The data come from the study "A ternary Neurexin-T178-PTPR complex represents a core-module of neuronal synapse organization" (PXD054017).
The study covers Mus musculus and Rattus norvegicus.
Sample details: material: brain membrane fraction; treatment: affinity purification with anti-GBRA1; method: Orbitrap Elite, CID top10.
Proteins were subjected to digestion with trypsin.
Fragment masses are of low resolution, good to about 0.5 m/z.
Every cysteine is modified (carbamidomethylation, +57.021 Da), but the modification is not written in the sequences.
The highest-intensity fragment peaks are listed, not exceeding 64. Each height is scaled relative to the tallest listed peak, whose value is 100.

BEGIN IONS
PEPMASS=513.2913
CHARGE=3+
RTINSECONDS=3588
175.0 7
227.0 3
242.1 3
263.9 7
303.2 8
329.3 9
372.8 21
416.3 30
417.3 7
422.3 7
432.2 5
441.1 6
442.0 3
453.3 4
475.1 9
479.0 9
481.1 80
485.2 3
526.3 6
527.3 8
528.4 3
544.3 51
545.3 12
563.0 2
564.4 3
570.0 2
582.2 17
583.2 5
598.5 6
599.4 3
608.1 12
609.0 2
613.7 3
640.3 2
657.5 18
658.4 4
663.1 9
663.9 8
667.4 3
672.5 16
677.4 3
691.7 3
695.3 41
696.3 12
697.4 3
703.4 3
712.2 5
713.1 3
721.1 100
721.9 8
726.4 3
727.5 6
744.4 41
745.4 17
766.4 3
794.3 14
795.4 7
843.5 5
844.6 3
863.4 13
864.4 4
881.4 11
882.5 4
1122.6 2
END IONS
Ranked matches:
#1 PPEEELVSLQLKR | near certain, 99%
Mods: none
Chemical formula: C68H116N18O22
Theoretical neutral mass: 1536.8512 Da
Precursor error: +0.6 ppm
Cleavages seen: 12 of 12
Precursor neutral mass: 1536.852 Da
Residues whose order the peaks leave open: none
What each peak is: 175.0: y1, 303.2: y2, 329.3: y5^2, 372.8: y6^2, 416.3: y3, 417.3: y3 isotope, 422.3: y7^2, 432.2: b8-H2O^2, 453.3: b4, 479.0: y8^2, 481.1: y12^3, 526.3: y4-H2O, 527.3: y4-NH3, 528.4: y4-NH3 isotope, 544.3: y4, 545.3: y4 isotope, 582.2: b5, 583.2: b5 isotope, 608.1: y10^2, 657.5: y5, 658.4: y5 isotope, 672.5: y11^2, 695.3: b6, 696.3: b6 isotope, 721.1: y12^2, 726.4: y6-H2O, 744.4: y6, 745.4: y6 isotope, 794.3: b7, 795.4: b7 isotope, 843.5: y7, 844.6: y7 isotope, 863.4: b8-H2O, 864.4: b8-H2O isotope, 881.4: b8, 882.5: b8 isotope, 1122.6: b10